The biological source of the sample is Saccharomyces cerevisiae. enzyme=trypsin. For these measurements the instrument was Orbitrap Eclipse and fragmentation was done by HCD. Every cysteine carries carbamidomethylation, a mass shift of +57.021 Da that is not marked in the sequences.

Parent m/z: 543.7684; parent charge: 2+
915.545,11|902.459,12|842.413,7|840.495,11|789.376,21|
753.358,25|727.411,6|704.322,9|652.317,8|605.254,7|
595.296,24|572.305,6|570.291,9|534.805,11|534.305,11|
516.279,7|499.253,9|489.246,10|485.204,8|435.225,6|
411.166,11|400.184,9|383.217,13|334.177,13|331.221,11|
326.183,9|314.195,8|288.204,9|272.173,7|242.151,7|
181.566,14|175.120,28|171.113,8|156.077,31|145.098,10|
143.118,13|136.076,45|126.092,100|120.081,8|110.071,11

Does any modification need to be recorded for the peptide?
Yes. Reportable: acetylation on K2.

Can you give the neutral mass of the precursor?
1085.522 Da, which is the difference m/z − 1.00728 multiplied by 2.

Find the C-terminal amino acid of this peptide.
H = histidine.

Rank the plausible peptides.
YK(ac)TYYGIH (99%)

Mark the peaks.
156.077  y1+ +H
326.183  y3+ +GI
489.246  y4+ +Y
652.317  y5+ +Y
753.358  y6+ +T
334.177  b2+ +YK(ac)
435.225  b3+ +T
485.204  internal-TYYG
110.071  imm(H)
126.092  imm(K(ac)-NH3)
136.076  imm(Y)
143.118  imm(K(ac))

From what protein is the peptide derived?
26S proteasome regulatory subunit RPN7 (RPN7, Q06103), residues 210 to 217.

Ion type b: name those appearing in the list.
b2 and b3.